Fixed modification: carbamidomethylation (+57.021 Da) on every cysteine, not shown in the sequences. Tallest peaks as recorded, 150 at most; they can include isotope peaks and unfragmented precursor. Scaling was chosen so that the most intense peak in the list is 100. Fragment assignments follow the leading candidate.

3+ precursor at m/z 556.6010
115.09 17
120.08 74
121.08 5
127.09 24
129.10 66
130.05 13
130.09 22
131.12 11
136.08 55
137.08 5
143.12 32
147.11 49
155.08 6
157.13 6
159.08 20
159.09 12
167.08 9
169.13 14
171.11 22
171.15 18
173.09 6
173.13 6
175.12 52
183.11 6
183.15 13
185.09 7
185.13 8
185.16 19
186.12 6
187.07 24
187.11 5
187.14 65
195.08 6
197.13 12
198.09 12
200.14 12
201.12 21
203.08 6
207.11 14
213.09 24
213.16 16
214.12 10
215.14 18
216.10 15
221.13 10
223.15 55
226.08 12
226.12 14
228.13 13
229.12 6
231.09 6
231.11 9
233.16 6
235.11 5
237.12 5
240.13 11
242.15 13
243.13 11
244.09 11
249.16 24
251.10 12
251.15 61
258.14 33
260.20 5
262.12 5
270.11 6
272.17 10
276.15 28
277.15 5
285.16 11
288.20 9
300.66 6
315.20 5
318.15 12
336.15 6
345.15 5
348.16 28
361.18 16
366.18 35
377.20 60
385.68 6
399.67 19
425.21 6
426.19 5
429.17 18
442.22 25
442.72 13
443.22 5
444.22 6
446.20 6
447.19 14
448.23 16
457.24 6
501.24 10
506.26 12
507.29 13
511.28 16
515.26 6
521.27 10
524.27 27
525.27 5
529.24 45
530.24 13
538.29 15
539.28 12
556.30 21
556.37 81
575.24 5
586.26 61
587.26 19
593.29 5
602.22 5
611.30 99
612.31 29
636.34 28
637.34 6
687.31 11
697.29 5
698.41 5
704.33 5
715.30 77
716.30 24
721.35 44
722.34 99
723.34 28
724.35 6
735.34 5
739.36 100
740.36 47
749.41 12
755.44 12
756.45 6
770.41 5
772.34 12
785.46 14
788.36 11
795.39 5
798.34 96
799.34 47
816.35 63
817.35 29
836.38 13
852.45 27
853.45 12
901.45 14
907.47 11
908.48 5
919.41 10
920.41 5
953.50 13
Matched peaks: none made
Interpretation: unassigned

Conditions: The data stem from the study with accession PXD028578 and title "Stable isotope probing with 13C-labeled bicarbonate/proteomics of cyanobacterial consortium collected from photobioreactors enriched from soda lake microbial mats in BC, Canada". Stable isotope probing with 13C-bicarbonate combined with metaproteomics was used to follow carbon transfer from the cyanobacterium Candidatus Phormidium alkaliphilum to heterotrophic members of an alkaliphilic soda-lake consortium. Cultures from a stirred photobioreactor received 2% 13C bicarbonate under a 16:8 h light:dark cycle. Samples were taken initially and at the end of each day and night over two days. The digesting enzyme was trypsin. Recorded with HCD fragmentation (instrument: Q Exactive).